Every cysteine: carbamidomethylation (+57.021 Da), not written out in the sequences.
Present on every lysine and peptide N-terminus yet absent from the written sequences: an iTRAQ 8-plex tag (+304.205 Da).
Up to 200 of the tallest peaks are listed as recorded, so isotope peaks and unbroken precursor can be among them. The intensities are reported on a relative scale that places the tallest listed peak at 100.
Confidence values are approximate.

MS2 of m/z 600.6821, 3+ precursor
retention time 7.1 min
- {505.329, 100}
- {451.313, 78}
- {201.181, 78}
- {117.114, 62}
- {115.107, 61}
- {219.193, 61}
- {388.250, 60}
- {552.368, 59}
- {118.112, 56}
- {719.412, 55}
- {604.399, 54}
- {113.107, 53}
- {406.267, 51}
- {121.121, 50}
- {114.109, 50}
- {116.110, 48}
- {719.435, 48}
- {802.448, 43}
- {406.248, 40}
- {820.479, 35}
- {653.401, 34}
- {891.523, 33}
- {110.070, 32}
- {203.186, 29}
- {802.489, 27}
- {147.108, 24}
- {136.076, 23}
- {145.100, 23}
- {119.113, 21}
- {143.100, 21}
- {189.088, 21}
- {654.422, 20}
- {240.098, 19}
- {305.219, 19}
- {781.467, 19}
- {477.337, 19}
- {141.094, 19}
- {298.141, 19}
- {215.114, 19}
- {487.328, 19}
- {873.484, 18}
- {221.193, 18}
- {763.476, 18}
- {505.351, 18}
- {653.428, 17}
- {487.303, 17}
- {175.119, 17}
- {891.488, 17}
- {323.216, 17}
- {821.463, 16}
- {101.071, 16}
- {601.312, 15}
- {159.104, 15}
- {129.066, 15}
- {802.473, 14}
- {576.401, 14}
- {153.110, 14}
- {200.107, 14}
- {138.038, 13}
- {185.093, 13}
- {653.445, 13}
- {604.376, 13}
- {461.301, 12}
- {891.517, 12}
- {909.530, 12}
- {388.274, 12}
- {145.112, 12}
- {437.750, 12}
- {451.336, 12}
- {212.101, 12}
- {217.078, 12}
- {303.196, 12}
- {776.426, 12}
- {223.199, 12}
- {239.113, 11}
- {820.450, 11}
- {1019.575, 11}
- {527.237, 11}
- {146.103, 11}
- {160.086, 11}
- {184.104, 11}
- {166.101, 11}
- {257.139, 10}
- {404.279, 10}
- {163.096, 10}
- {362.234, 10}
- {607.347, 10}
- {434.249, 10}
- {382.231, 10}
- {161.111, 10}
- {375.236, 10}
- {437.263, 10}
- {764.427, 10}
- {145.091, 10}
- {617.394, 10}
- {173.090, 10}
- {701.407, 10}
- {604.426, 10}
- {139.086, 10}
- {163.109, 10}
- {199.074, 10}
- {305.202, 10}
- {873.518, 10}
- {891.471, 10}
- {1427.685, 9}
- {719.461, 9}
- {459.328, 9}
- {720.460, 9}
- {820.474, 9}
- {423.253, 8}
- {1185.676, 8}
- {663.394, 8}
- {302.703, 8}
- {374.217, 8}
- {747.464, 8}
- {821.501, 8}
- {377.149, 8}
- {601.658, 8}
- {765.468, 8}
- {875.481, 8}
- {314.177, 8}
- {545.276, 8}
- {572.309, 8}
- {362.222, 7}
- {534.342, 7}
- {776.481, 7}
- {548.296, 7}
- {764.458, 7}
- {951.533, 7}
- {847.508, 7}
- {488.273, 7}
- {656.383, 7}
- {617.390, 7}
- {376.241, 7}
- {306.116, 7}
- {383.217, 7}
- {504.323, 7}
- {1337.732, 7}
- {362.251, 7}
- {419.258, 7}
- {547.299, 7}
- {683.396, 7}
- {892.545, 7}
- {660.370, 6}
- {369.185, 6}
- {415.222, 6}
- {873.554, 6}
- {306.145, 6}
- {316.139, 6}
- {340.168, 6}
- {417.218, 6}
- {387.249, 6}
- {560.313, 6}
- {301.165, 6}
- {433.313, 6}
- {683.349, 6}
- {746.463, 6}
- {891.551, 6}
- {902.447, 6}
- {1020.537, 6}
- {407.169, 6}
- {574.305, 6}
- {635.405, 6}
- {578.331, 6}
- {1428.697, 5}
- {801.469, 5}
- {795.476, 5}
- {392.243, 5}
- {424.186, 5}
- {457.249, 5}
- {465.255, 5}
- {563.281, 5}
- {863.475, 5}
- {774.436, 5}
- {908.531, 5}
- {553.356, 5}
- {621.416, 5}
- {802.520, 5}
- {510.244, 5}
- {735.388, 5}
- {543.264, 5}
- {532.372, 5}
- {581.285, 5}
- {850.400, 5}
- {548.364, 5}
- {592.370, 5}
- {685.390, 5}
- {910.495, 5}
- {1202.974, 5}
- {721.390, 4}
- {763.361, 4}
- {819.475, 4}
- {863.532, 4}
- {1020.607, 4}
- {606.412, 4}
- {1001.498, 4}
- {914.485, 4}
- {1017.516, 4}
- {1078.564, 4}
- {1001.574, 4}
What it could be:
  TVVDTAQQTTK [99%]
Mods: only the fixed ones
Error: -0.3 ppm
Share of listed intensity explained: 36%
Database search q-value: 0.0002
Stretches of unproven order: none
Interpreted peaks:
451.313	y1
552.368	y2
653.401	y3
781.467	y4
909.530	y5
406.267	b1
505.329	b2
604.399	b3
719.435	b4
820.474	b5
891.517	b6
1019.575	b7
433.313	y1-H2O
635.405	y3-H2O
763.476	y4-H2O
764.458	y4-NH3
382.231	y4-H2O^2
891.523	y5-H2O
487.328	b2-H2O
701.407	b4-H2O
802.473	b5-H2O
873.484	b6-H2O
1001.574	b7-H2O
477.337	a2
576.401	a3
415.222	internal-VVDT
101.071	imm(Q)
113.107	reporter ion
114.109	reporter ion
115.107	reporter ion
116.110	reporter ion
117.114	reporter ion
118.112	reporter ion
119.113	reporter ion
121.121	reporter ion

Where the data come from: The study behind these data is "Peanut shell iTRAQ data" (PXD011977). Organism(s): Arachis hypogaea. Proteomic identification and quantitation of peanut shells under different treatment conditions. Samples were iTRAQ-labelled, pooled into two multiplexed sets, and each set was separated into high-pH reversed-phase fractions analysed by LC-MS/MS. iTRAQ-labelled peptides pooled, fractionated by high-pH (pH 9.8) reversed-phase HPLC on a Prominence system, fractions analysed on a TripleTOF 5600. The sample: run type: fraction series; material: shell; extract: high-pH reversed-phase peptide fraction; itraq channels: mixed treatment conditions. Proteins were proteolysed with trypsin. Data acquired on TripleTOF 5600.